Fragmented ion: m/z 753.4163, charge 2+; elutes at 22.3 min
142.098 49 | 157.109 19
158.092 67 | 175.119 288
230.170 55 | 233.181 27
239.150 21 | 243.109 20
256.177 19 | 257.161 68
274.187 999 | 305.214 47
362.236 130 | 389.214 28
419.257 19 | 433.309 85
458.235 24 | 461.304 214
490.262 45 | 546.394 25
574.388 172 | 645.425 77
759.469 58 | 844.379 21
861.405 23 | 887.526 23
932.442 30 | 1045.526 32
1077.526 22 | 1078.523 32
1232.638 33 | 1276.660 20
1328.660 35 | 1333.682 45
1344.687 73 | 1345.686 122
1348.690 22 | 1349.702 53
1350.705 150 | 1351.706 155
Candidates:
* [TMTpro]-GVIANQETDVR, probability 99%
Chemical formula: C57[13C]7H109N17[15N]2O22 | Monoisotopic mass: 1504.8170 Da | Precursor mass error: +0.7 ppm | Share of listed intensity explained: 73% | Measured neutral mass: 1504.818 Da | Stretches of unproven order: none
Peak annotations: y2 274.19; y1 175.12; b2 461.30; b3 574.39; b1 362.24; a2 433.31; b4 645.43; y2-NH3 257.16; y1-NH3 158.09; b5 759.47; whole tag 305.21; y4 490.26; b9 1232.64; y9 1045.53; y8 932.44; y3 389.21; a3 546.39; b6 887.53; y7 861.41; y7-NH3 844.38; internal NQ 243.11; y1-H2O 157.11; y2-H2O 256.18

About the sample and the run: The sample analysed here came from Rattus norvegicus. The sample: material: whole brain. Proteins were proteolysed with trypsin. Fragment spectra were generated by HCD and measured on Orbitrap Fusion.